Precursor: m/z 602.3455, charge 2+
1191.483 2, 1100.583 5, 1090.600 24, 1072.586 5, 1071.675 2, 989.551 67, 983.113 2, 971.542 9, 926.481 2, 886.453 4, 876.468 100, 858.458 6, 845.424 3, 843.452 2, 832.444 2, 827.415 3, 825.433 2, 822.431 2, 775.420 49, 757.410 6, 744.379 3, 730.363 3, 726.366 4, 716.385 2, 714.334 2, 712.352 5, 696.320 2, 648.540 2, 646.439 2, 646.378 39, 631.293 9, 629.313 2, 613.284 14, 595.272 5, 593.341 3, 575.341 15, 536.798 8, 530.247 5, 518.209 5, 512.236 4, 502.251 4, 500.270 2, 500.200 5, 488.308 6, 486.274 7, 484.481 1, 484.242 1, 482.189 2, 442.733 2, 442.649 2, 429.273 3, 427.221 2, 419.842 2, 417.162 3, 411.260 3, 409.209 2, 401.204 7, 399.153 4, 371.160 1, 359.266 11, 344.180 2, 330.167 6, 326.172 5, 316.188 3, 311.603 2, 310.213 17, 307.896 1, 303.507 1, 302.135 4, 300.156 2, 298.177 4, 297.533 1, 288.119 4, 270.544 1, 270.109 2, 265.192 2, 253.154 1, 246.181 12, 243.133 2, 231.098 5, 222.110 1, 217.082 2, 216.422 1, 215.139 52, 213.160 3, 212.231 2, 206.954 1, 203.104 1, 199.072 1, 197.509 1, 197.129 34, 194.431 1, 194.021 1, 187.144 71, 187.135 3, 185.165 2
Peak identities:
y2 +VK 246.18
y3 +L 359.27
y4 +E 488.31
y5 +S 575.34
y6 +A 646.38
y7 +E 775.42
y8 +T 876.47
y9 +L 989.55
y10 +T 1090.60
b2 +LT 215.14
b4 +LT 429.27
b7 +EAS 716.39
b8 +E 845.42
y7-H2O 757.41
y8-H2O 858.46
y9-H2O 971.54
y9-H2O++ 486.27
y10-H2O 1072.59
y10-H2O++ 536.80
b2-H2O 197.13
b3-H2O 310.21
b4-H2O 411.26
b8-H2O 827.42
a2 187.14
prec-H2O++ 593.34
internal-LV-CO 185.17
internal-SE-H2O 199.07
internal-TE-CO 203.10
internal-LV 213.16
internal-SE 217.08
internal-TE 231.10
internal-EL 243.13
internal-EAS-H2O 270.11
internal-EAS 288.12
internal-TLT-H2O 298.18
internal-TEA 302.14
internal-TLT 316.19
internal-LTE-H2O 326.17
internal-SEL 330.17
internal-LTE 344.18
internal-ASEL 401.20
internal-EASE 417.16
Peptide: LTLTEASELVK
Posterior probability: 99%
Modifications: none
Precursor error: +0.5 ppm
Bond coverage: 9 of 10
Protein match: Large ribosomal subunit protein bL12 (rplL, Q8KG16)
Measured neutral mass: 1202.676 Da
Order not shown by the fragments: V10-K11

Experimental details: In terms of species, the sample is from Chlorobaculum tepidum TLS. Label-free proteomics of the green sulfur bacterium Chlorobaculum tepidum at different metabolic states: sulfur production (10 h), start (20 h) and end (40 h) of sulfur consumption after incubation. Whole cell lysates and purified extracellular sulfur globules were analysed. Conditions of this sample: material: extracellular sulfur globules; time: 20 hours post incubation. The digest was prepared with trypsin. Fragmentation mode: HCD.